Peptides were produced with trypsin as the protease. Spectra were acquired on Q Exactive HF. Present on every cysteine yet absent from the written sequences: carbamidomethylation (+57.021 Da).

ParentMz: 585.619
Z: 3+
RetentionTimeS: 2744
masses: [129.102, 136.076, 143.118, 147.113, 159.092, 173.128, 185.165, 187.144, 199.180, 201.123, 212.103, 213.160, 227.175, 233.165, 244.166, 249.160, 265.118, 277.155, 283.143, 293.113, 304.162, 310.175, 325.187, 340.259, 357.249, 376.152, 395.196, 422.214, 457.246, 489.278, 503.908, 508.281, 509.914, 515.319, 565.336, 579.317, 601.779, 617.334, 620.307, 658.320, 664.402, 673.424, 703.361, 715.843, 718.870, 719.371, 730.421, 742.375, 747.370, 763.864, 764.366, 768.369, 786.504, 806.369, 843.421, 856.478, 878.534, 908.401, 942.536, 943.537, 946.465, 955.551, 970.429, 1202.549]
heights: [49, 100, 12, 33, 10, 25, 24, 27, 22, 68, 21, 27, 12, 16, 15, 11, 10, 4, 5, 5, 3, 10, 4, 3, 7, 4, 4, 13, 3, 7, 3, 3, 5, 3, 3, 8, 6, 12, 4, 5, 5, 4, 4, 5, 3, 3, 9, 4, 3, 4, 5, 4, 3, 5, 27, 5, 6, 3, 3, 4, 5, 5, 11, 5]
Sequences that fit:
1) DIPNIGTTHADYFYK (firm)
Mods: none; Backbone bonds with an ion: 8 of 14; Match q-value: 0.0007; Neutral mass: 1753.835 Da
Peak labels:
147.113 → y1
310.175 → y2
457.246 → y3
620.307 → y4
806.369 → y6
1202.549 → y10
601.779 → y10++
658.320 → y11++
763.864 → y13++
129.102 → y1-H2O
201.123 → a2
325.187 → int. IPN
136.076 → imm. Y
764.366 → y13++ M+1